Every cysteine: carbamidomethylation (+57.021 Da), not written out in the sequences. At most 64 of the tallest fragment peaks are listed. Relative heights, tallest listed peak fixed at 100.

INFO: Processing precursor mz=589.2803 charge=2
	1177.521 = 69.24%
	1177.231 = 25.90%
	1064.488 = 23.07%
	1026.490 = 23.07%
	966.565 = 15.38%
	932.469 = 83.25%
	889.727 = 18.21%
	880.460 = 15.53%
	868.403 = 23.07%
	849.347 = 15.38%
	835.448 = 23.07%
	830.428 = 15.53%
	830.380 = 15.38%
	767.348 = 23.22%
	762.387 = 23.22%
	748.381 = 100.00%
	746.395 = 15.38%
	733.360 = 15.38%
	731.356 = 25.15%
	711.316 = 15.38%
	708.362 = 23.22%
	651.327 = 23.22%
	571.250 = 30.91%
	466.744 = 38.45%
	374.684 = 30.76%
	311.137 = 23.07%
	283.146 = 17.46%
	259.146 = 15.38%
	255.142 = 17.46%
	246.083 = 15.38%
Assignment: MNPSPPTMFR
Probability: 0.90
Mods: none
Calculated mass: 1176.5420 Da
Precursor error: +3.4 ppm
Explained intensity: 33%
Backbone bonds with an ion: 3 of 9
Residues whose order the peaks leave open: M1-N2, P3-S4, P6-R10
Assigned peaks: [(651.327, "y5"), (748.381, "y6"), (932.469, "y8"), (466.744, "y8++"), (731.356, "y6-NH3")]

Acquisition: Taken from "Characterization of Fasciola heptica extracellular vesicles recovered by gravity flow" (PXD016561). Source organism: Fasciola hepatica. Sample conditions: material: extracellular vesicles from excretory-secretory products; time: adult stage, 5 h culture; extract: gravity flow dialysis isolation. Digest: trypsin.